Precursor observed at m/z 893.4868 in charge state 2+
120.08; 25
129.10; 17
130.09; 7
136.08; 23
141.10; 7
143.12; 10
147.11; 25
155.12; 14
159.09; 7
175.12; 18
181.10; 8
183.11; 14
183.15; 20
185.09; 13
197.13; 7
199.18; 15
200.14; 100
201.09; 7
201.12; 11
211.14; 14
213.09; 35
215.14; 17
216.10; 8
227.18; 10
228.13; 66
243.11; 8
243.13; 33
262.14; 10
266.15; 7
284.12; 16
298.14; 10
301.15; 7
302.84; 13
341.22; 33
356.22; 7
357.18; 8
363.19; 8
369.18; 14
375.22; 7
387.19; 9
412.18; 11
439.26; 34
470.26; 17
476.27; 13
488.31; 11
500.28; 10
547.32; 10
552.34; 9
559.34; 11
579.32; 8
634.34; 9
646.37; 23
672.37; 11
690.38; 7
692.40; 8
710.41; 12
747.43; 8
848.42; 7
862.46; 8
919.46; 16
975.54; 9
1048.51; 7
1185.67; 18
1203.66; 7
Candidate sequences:
  NILEMPIIDLSAISEK: 0.99
Modified residues: none | Monoisotopic mass: 1784.9594 Da | Bond coverage: 12 of 15 | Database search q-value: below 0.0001 | Species: Proteus mirabilis | Neutral mass: 1784.959 Da | Order not fixed by the main ion series: N1-I2, P6-I7, S14-E15
Annotated peaks: 129.10 (y1-H2O), 130.09 (y1-NH3), 147.11 (y1), 200.14 (a2), 228.13 (b2), 341.22 (b3), 356.22 (ILE internal), 363.19 (y3), 387.19 (DLSA internal), 439.26 (PIID internal), 470.26 (b4), 476.27 (y4), 547.32 (y5), 552.34 (PIIDL internal), 634.34 (y6), 747.43 (y7), 862.46 (y8), 975.54 (y9), 1185.67 (y11)

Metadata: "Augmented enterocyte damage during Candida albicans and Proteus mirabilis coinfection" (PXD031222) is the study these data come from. Organisms in this study: Candida albicans and Proteus mirabilis HI4320. Recorded for this sample: strain: HI4320; medium: KBM cell culture medium; treatment: none (unconditioned medium); time: 5 h. Protein digestion was performed with trypsin. Run on Q Exactive HF.